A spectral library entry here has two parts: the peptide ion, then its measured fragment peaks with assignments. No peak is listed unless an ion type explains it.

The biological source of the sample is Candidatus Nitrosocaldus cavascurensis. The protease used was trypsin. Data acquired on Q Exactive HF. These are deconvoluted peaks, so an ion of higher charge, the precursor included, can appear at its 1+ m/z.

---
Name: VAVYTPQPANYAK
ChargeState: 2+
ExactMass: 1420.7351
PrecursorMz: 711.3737
peak_list:
  - {mz: 129.102, intensity: 4, annotation: "y(1)-H2O"}
  - {mz: 136.076, intensity: 14, annotation: "Y immonium"}
  - {mz: 143.118, intensity: 15, annotation: "a(2)"}
  - {mz: 147.113, intensity: 4, annotation: "y(1)"}
  - {mz: 171.113, intensity: 57, annotation: "b(2)"}
  - {mz: 226.119, intensity: 11, annotation: "PQ internal"}
  - {mz: 235.144, intensity: 9, annotation: "VY-CO internal"}
  - {mz: 237.123, intensity: 4, annotation: "YT-CO internal"}
  - {mz: 247.108, intensity: 4, annotation: "YT-H2O internal"}
  - {mz: 263.139, intensity: 8, annotation: "VY internal"}
  - {mz: 265.118, intensity: 7, annotation: "YT internal"}
  - {mz: 270.181, intensity: 31, annotation: "b(3)"}
  - {mz: 283.140, intensity: 4, annotation: "PAN internal"}
  - {mz: 334.176, intensity: 6, annotation: "AVY internal"}
  - {mz: 364.186, intensity: 6, annotation: "y(3)-NH3"}
  - {mz: 435.224, intensity: 13, annotation: "AVYT internal"}
  - {mz: 444.732, intensity: 13, annotation: "y(8)(2+)"}
  - {mz: 446.202, intensity: 5, annotation: "PANY internal"}
  - {mz: 486.252, intensity: 4, annotation: "y(9)-H2O(2+)"}
  - {mz: 495.255, intensity: 10, annotation: "y(4)"}
  - {mz: 517.240, intensity: 4, annotation: "PANYA internal"}
  - {mz: 631.351, intensity: 5, annotation: "b(6)"}
  - {mz: 663.346, intensity: 78, annotation: "y(6)"}
  - {mz: 671.314, intensity: 4, annotation: "PQPANY internal"}
  - {mz: 774.378, intensity: 4, annotation: "y(7)-NH3"}
  - {mz: 871.428, intensity: 4, annotation: "y(8)-NH3"}
  - {mz: 888.457, intensity: 100, annotation: "y(8)"}
  - {mz: 989.504, intensity: 30, annotation: "y(9)"}
  - {mz: 1134.555, intensity: 8, annotation: "y(10)-H2O"}
  - {mz: 1152.567, intensity: 29, annotation: "y(10)"}
  - {mz: 1251.634, intensity: 6, annotation: "y(11)"}
ID confidence: 99%

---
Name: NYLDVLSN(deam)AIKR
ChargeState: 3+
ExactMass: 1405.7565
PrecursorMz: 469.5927
peak_list:
  - {mz: 136.076, intensity: 36, annotation: "Y immonium"}
  - {mz: 173.129, intensity: 3, annotation: "LS-CO internal"}
  - {mz: 175.119, intensity: 12, annotation: "y(1)"}
  - {mz: 185.165, intensity: 5, annotation: "VL-CO internal"}
  - {mz: 187.108, intensity: 18, annotation: "DV-CO internal"}
  - {mz: 201.124, intensity: 7, annotation: "LS internal"}
  - {mz: 208.653, intensity: 2, annotation: "y(3)(2+)"}
  - {mz: 213.160, intensity: 4, annotation: "VL internal"}
  - {mz: 215.103, intensity: 14, annotation: "DV internal"}
  - {mz: 229.118, intensity: 13, annotation: "LD internal"}
  - {mz: 244.172, intensity: 4, annotation: "y(4)(2+)"}
  - {mz: 249.160, intensity: 5, annotation: "YL-CO internal"}
  - {mz: 250.119, intensity: 63, annotation: "a(2)"}
  - {mz: 261.088, intensity: 3, annotation: "b(2)-NH3"}
  - {mz: 277.155, intensity: 3, annotation: "YL internal"}
  - {mz: 278.113, intensity: 12, annotation: "b(2)"}
  - {mz: 300.192, intensity: 3, annotation: "VLS internal"}
  - {mz: 303.214, intensity: 4, annotation: "y(2)"}
  - {mz: 328.187, intensity: 18, annotation: "LDV internal"}
  - {mz: 373.187, intensity: 2, annotation: "b(3)-H2O"}
  - {mz: 374.172, intensity: 2, annotation: "b(3)-NH3"}
  - {mz: 391.198, intensity: 5, annotation: "b(3)"}
  - {mz: 392.181, intensity: 3, annotation: "YLD internal"}
  - {mz: 415.219, intensity: 2, annotation: "DVLS internal"}
  - {mz: 416.298, intensity: 8, annotation: "y(3)"}
  - {mz: 442.271, intensity: 2, annotation: "y(8)-H2O(2+)"}
  - {mz: 487.335, intensity: 29, annotation: "y(4)"}
  - {mz: 499.784, intensity: 2, annotation: "y(9)-H2O(2+)"}
  - {mz: 500.280, intensity: 2, annotation: "y(9)-NH3(2+)"}
  - {mz: 506.224, intensity: 2, annotation: "b(4)"}
  - {mz: 585.336, intensity: 2, annotation: "y(5)-NH3"}
  - {mz: 602.362, intensity: 43, annotation: "y(5)"}
  - {mz: 671.378, intensity: 5, annotation: "y(6)-H2O"}
  - {mz: 689.394, intensity: 100, annotation: "y(6)"}
  - {mz: 784.466, intensity: 7, annotation: "y(7)-H2O"}
  - {mz: 802.478, intensity: 58, annotation: "y(7)"}
  - {mz: 901.547, intensity: 18, annotation: "y(8)"}
  - {mz: 1016.574, intensity: 27, annotation: "y(9)"}
  - {mz: 1129.658, intensity: 12, annotation: "y(10)"}
ID confidence: 99%

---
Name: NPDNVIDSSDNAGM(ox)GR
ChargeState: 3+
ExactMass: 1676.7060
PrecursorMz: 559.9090
peak_list:
  - {mz: 158.092, intensity: 13, annotation: "y(1)-NH3"}
  - {mz: 175.119, intensity: 20, annotation: "y(1)"}
  - {mz: 212.103, intensity: 10, annotation: "b(2)"}
  - {mz: 232.141, intensity: 12, annotation: "y(2)"}
  - {mz: 327.129, intensity: 12, annotation: "b(3)"}
  - {mz: 372.199, intensity: 48, annotation: "y(4)-CH4SO"}
  - {mz: 379.175, intensity: 9, annotation: "y(3)"}
  - {mz: 424.145, intensity: 13, annotation: "b(4)-NH3"}
  - {mz: 426.197, intensity: 14, annotation: "PDNV internal"}
  - {mz: 436.198, intensity: 100, annotation: "y(4)"}
  - {mz: 441.173, intensity: 27, annotation: "b(4)"}
  - {mz: 443.235, intensity: 25, annotation: "y(5)-CH4SO"}
  - {mz: 507.233, intensity: 39, annotation: "y(5)"}
  - {mz: 512.246, intensity: 14, annotation: "a(5)"}
  - {mz: 523.213, intensity: 28, annotation: "b(5)-NH3"}
  - {mz: 540.242, intensity: 100, annotation: "b(5)"}
  - {mz: 557.278, intensity: 25, annotation: "y(6)-CH4SO"}
  - {mz: 604.250, intensity: 8, annotation: "y(6)-NH3"}
  - {mz: 621.277, intensity: 34, annotation: "y(6)"}
  - {mz: 653.322, intensity: 34, annotation: "b(6)"}
  - {mz: 672.305, intensity: 21, annotation: "y(7)-CH4SO"}
  - {mz: 719.277, intensity: 15, annotation: "y(7)-NH3"}
  - {mz: 736.304, intensity: 19, annotation: "y(7)"}
  - {mz: 768.353, intensity: 21, annotation: "b(7)"}
ID confidence: 99%